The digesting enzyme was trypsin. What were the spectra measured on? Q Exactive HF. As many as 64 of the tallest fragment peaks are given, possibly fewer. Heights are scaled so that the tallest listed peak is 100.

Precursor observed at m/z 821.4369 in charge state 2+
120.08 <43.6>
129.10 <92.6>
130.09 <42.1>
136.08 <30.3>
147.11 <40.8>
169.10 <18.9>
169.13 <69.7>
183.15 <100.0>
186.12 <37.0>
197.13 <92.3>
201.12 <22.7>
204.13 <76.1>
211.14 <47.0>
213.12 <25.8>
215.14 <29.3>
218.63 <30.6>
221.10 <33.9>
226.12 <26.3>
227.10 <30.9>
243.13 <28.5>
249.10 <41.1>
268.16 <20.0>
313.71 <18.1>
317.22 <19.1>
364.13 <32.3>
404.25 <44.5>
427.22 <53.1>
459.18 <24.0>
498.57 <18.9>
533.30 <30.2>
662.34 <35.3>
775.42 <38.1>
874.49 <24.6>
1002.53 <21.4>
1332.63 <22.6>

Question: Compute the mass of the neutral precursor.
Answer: A neutral mass of 1640.859 Da follows from (m/z − 1.00728) × 2.

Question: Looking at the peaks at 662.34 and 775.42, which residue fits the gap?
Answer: The step is 113.08; leucine or isoleucine (L/I) has residue mass 113.08 and matches it.

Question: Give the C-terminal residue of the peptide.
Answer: K = lysine.

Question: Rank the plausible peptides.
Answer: VPLTDNQVIEESLGK
Confidence in the match: very strong, 99%

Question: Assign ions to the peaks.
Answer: 129.10: y1-H2O, 130.09: y1-NH3, 147.11: y1, 169.13: a2, 186.12: y2-H2O, 197.13: b2, 204.13: y2, 317.22: y3, 404.25: y4, 427.22: int. PLTD, 459.18: int. TDNQ, 533.30: y5, 662.34: y6, 775.42: y7, 874.49: y8, 1002.53: y9

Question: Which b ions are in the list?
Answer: b2.

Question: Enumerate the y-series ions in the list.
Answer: y1, y2, y3, y4, y5, y6, y7, y8 and y9.

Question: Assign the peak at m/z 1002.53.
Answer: m/z 1002.53 represents y9, namely the last 9 residues (QVIEESLGK), charge 1+.